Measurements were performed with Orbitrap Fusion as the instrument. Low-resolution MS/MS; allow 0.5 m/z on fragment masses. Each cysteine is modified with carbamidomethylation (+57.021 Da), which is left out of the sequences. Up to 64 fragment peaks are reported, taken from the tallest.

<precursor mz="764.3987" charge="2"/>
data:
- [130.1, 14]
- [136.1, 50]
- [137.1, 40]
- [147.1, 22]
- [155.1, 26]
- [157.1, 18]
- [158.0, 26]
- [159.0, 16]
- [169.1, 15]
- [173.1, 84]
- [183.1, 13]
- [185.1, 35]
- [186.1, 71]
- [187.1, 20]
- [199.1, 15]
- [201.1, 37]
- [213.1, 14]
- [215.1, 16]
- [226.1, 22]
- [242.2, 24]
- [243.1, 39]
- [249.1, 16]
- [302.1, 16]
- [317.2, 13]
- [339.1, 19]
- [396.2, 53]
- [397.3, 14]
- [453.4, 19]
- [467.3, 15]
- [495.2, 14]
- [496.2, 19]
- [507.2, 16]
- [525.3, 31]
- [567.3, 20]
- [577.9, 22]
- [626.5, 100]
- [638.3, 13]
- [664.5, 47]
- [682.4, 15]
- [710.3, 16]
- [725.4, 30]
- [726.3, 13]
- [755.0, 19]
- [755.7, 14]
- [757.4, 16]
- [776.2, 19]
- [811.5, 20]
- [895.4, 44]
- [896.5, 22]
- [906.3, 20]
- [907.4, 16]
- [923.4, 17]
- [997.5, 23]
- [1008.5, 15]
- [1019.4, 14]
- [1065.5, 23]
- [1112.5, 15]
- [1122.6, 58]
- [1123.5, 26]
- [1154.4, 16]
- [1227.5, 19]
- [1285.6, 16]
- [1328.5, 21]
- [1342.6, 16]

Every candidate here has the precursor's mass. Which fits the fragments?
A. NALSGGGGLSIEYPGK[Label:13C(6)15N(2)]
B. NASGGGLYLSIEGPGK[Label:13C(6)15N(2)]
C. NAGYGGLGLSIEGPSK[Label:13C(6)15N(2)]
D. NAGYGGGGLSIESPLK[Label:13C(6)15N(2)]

Option C: NAGYGGLGLSIEGPSK[Label:13C(6)15N(2)].

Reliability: 0.99
Fragment ions: 136.1 immonium Y | 155.1 y1 | 158.0 a2 | 169.1 b2-NH3 | 186.1 b2 | 215.1 a3 | 226.1 b3-NH3 | 242.2 y2 | 243.1 b3 | 339.1 y3 | 396.2 y4 | 397.3 y4 isotope | 507.2 y5-H2O | 525.3 y5 | 638.3 y6 | 725.4 y7 | 726.3 y7 isotope | 895.4 y9 | 896.5 y9 isotope | 1008.5 y10 | 1065.5 y11 | 1122.6 y12 | 1123.5 y12 isotope | 1285.6 y13 | 1342.6 y14